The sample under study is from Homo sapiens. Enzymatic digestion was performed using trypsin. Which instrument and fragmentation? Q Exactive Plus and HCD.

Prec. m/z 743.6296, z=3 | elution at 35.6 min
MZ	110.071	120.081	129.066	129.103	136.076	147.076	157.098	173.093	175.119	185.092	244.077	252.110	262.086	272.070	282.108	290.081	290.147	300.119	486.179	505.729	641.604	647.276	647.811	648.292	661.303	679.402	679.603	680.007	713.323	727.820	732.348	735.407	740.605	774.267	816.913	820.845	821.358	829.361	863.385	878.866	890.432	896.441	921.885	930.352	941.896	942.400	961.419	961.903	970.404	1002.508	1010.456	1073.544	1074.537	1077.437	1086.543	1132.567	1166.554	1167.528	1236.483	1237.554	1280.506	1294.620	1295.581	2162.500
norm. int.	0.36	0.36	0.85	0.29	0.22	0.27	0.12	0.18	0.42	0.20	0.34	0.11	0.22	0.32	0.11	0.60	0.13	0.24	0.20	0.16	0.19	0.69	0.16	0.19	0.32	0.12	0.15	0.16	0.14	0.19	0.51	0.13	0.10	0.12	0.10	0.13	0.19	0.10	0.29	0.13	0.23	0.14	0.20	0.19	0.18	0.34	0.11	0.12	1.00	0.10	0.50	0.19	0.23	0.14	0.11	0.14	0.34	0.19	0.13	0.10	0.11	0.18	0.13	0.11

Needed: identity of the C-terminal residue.
Arginine, R.

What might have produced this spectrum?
{"EC[Carbamidomethyl]PSDE[Carbamidomethyl]C[Carbamidomethyl]GAGVFMASHFDR": "highly likely", "EC[Carbamidomethyl]PSD[Carbamidomethyl]EC[Carbamidomethyl]GAGVFMASHFDR": "less likely"}

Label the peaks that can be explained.
m/z 175.119: y1
m/z 290.147: y2
m/z 661.303: y5
m/z 732.348: y6
m/z 863.385: y7
m/z 1010.456: y8
m/z 505.729: y8++
m/z 1166.554: y10
m/z 1237.554: y11
m/z 1294.620: y12
m/z 647.811: y12++
m/z 727.820: y13++
m/z 820.845: y14++
m/z 921.885: y16++
m/z 970.404: y17++
m/z 647.276: y17+++
m/z 290.081: b2
m/z 961.419: y17-H2O++
m/z 961.903: y17-NH3++
m/z 272.070: b2-H2O
m/z 262.086: a2
m/z 129.066: int GA
m/z 129.103: int GV-CO
m/z 157.098: int GV
m/z 185.092: int PS
m/z 282.108: int PSD-H2O
m/z 300.119: int PSD
m/z 110.071: imm H
m/z 120.081: imm F